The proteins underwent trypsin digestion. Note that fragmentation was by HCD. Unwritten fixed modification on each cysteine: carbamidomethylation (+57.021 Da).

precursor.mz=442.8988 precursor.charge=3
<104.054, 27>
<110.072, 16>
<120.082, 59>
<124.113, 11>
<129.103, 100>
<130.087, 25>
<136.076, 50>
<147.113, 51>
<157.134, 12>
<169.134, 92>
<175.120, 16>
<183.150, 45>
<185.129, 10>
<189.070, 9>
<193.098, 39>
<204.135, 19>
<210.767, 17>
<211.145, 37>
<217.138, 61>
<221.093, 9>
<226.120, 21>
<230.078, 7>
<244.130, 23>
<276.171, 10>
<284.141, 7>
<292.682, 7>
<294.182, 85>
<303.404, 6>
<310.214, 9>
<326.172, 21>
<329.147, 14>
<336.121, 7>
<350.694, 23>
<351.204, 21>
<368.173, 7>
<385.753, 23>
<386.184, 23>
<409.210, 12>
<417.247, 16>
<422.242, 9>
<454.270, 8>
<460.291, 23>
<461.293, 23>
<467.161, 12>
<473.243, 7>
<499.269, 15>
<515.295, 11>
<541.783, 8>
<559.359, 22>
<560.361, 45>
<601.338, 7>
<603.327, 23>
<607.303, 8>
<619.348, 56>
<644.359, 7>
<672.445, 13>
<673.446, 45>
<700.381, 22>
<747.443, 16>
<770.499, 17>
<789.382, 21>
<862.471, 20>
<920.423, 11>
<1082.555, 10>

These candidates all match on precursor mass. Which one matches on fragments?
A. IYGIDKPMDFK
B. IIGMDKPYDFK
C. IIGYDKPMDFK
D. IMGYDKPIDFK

D, i.e. IMGYDKPIDFK. The counts of b and y ions that match are 4 for A, 4 for B, 4 for C and 9 for D.

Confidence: very strong
Ion assignments:
mz,ion
104.054,imm. M
120.082,imm. F
129.103,y1-H2O
130.087,y1-NH3
136.076,imm. Y
147.113,y1
217.138,a2
276.171,y2-H2O
284.141,b3-H2O
294.182,y2
326.172,internal PID
336.121,internal GYD
409.210,y3
454.270,internal DKPI
467.161,internal MGYD
473.243,internal PIDF
541.783,y9²⁺
601.338,y5-H2O
607.303,y10²⁺
619.348,y5
747.443,y6
862.471,y7
1082.555,y9